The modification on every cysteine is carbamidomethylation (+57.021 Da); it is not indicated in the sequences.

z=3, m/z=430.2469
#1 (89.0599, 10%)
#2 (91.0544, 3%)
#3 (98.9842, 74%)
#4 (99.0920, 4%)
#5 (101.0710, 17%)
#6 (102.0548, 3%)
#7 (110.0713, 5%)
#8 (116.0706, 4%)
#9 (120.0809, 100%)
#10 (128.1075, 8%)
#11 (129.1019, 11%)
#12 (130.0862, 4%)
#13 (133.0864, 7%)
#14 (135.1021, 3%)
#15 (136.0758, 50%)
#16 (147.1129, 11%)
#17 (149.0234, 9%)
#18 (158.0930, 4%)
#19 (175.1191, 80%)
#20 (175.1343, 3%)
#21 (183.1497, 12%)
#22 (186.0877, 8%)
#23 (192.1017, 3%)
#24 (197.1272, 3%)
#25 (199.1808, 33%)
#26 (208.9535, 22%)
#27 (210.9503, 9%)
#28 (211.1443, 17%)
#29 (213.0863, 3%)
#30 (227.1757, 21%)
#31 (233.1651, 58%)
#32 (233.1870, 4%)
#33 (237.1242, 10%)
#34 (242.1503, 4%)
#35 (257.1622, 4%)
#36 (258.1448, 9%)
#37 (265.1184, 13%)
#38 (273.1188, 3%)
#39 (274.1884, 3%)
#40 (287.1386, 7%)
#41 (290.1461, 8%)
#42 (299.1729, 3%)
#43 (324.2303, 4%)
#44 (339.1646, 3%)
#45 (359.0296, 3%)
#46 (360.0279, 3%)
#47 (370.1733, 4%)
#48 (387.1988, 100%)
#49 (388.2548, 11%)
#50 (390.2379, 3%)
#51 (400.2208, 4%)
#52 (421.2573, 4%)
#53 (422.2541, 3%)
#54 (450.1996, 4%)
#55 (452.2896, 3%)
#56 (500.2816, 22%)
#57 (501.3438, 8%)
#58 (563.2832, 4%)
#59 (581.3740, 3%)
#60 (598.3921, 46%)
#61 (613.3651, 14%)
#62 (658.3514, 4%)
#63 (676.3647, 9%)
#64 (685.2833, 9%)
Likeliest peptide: LIYTGQIIPDR, confident
Elemental formula: C59H97N15O17
Monoisotopic mass: 1287.7187 Da
Explained intensity: 42%
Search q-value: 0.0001
Protein: Bifunctional DNA-directed RNA polymerase subunit beta-beta' (rpoBC, O25806)
Species: Helicobacter pylori
Measured neutral mass: 1287.719 Da
Residues the ladder does not order: T4-Q6
Fragment annotation:
* 387.1988 = y3
* 175.1191 = y1
* 136.0758 = imm(Y)
* 199.1808 = a2
* 500.2816 = y4
* 227.1757 = b2
* 101.0710 = imm(Q)
* 613.3651 = y5
* 676.3647 = b6
* 290.1461 = y2
* 158.0930 = y1-NH3
* 324.2303 = internal IIP
* 658.3514 = b6-H2O
* 450.1996 = internal YTGQ
* 370.1733 = y3-NH3
* 400.2208 = internal TGQI
* 390.2379 = b3
* 452.2896 = internal QIIP
* 299.1729 = internal GQI
* 273.1188 = y2-NH3

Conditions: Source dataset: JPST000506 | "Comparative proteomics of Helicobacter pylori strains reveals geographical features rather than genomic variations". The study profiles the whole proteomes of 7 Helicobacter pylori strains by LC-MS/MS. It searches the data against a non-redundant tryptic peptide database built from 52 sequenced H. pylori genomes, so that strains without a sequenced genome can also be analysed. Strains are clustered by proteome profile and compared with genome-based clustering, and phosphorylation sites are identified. Sample conditions: organism: Helicobacter pylori. The protease used was trypsin.